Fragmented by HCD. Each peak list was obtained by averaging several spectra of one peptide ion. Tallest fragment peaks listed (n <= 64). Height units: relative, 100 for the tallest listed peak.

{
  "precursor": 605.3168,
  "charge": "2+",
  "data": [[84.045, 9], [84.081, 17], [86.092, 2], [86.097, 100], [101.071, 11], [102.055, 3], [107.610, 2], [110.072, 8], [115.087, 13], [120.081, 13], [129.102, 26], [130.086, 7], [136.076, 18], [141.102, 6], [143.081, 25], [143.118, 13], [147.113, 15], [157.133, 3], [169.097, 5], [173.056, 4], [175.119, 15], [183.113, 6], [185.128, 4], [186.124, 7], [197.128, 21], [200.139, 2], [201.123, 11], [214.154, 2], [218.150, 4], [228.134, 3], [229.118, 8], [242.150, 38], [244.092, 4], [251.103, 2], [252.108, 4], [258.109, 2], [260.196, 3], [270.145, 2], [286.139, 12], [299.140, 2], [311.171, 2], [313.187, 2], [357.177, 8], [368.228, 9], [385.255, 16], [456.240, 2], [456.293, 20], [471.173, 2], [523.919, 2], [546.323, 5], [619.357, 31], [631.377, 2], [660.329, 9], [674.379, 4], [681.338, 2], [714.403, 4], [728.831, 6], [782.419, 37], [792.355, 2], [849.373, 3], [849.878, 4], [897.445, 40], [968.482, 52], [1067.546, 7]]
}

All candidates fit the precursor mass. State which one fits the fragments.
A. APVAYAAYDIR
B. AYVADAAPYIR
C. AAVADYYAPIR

Option C, AAVADYYAPIR.

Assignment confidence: firm
Labelled peaks:
y1	175.119
y3	385.255
y4	456.293
y5	619.357
y6	782.419
y7	897.445
y8	968.482
y9	1067.546
b2	143.081
b3	242.150
b4	313.187
y3-NH3	368.228
a2	115.087
a3	214.154
AP-CO internal	141.102
AP internal	169.097
VAD internal	286.139
AVAD internal	357.177
immonium L/I	86.097
immonium Y	136.076